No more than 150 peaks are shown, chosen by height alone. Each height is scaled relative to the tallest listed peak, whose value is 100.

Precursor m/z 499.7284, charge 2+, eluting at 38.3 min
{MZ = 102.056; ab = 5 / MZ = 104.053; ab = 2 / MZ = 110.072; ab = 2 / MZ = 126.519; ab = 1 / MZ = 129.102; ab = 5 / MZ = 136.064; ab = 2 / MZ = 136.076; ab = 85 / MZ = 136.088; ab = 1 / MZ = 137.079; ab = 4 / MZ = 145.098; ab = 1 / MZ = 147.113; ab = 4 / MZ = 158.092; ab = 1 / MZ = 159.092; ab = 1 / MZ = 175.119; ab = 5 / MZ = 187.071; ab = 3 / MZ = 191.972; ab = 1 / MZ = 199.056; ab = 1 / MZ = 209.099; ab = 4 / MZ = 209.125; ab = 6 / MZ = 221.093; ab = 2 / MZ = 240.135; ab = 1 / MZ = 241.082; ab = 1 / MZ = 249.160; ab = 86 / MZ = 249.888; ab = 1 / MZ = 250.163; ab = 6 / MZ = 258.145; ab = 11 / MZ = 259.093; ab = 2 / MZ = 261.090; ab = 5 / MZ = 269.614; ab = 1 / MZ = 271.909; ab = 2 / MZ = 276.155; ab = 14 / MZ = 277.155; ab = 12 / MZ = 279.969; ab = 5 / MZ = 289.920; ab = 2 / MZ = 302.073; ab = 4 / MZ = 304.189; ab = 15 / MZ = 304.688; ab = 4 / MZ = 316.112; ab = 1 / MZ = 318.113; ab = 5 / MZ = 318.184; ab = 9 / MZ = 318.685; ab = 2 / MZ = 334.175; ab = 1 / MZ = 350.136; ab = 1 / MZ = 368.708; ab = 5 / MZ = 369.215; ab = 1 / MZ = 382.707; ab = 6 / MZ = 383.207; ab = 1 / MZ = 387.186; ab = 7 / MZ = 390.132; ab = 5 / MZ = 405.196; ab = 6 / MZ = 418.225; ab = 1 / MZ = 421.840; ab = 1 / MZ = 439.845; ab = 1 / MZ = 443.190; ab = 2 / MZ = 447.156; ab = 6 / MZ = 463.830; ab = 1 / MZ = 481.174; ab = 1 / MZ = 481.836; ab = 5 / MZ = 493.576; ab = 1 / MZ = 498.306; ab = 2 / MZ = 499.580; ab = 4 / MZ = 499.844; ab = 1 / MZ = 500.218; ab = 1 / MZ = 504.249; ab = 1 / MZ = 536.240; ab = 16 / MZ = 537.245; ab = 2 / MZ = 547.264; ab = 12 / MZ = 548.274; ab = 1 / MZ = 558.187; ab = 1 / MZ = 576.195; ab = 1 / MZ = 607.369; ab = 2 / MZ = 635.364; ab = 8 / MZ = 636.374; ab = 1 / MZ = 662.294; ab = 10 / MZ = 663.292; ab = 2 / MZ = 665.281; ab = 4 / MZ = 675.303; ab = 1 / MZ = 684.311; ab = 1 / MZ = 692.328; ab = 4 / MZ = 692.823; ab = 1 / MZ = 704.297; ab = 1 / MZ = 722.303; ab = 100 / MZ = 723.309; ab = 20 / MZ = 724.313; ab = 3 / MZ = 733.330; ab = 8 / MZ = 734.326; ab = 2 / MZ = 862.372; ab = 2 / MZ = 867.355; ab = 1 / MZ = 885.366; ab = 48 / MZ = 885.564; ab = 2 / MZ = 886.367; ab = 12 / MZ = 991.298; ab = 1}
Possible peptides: {"LYGEMEEK": 0.99}
Modifications: none
Chemical formula: C43H67N9O16S
Calculated monoisotopic mass: 997.4426 Da
Precursor error: -0.4 ppm
Bonds covered: 7 of 7
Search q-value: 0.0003
Precursor neutral mass: 997.442 Da
Peak identities: 147.113 y1 +K, 276.155 y2 +E, 405.196 y3 +E, 536.240 y4 +M, 665.281 y5 +E, 722.303 y6 +G, 885.366 y7 +Y, 443.190 y7(2+), 277.155 b2 +LY, 334.175 b3 +G, 129.102 y1-H2O, 258.145 y2-H2O, 387.186 y3-H2O, 704.297 y6-H2O, 867.355 y7-H2O, 249.160 a2, 187.071 GE internal, 221.093 YG internal, 241.082 EE-H2O internal, 259.093 EE internal, 261.090 EM internal, 318.113 GEM internal, 350.136 YGE internal, 390.132 EME internal, 447.156 GEME internal, 481.174 YGEM internal, 102.056 immonium E, 104.053 immonium M, 136.076 immonium Y, 137.079 immonium Y iso1, 250.163 a2 iso1, 537.245 y4 iso1, 723.309 y6 iso1, 724.313 y6 iso2, 886.367 y7 iso1
Another precursor seems to contribute: ILRDHEADGWER, charge 3, m/z 499.58; its peaks: 175.119 y1, 498.306 b4, 547.264 y4, 635.364 b5, 662.294 y5, 733.330 y6, 862.372 y7

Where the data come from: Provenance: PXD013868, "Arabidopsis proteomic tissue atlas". The biological source of the sample is Arabidopsis thaliana. Recorded for this sample: strain: Columbia-0; genotype: wild type. Proteolysis: trypsin. These are HCD spectra acquired on Q Exactive HF.